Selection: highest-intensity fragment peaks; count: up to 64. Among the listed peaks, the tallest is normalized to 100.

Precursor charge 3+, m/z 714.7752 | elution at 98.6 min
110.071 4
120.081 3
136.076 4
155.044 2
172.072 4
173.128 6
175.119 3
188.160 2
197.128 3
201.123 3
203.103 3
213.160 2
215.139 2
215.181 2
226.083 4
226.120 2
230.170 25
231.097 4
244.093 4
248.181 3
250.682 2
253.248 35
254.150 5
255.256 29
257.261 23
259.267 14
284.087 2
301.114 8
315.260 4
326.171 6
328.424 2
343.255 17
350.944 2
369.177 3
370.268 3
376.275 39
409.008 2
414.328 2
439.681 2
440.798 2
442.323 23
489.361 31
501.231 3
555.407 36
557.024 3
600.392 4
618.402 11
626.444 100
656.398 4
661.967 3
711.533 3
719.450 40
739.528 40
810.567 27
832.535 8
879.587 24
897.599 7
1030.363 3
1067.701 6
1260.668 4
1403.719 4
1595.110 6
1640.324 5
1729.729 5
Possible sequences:
* [TMT6plex]-LVLAIASLGNEITELK[TMT6plex] - very strong
Modified residues: a TMT 6/10/11-plex tag on the N-terminus and a TMT 6/10/11-plex tag on K16
Bond coverage: 13 of 15
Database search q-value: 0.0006
Species: Pisum sativum
Termini: one end was not made by the enzyme
Annotation: b4 626.444 | b5 739.528 | y4 719.450 | y1 376.275 | b3 555.407 | y2 489.361 | b6 810.567 | tag ion 230.170 | b7-H2O 879.587 | b2 442.323 | b1 343.255 | y3 618.402 | y5 832.535 | internal GNE 301.114 | b7 897.599 | b9 1067.701 | internal SL-CO 173.128 | y3-H2O 600.392 | internal TE 231.097 | internal NE-H2O 226.083 | internal NE 244.093 | a1 315.260 | internal GN 172.072 | a5 711.533 | internal IT-H2O 197.128 | internal TE-CO 203.103 | internal SL 201.123 | internal IT 215.139 | internal VL 213.160 | a2 414.328

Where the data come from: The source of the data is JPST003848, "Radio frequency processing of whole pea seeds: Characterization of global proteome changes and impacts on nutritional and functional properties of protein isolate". Derived from Lathyrus oleraceus subsp. oleraceus. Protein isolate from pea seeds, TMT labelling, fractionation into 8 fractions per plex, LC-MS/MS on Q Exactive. Experimental condition: material: seed protein isolate. The protein sample was treated with trypsin for digestion. Spectrometer: Q Exactive.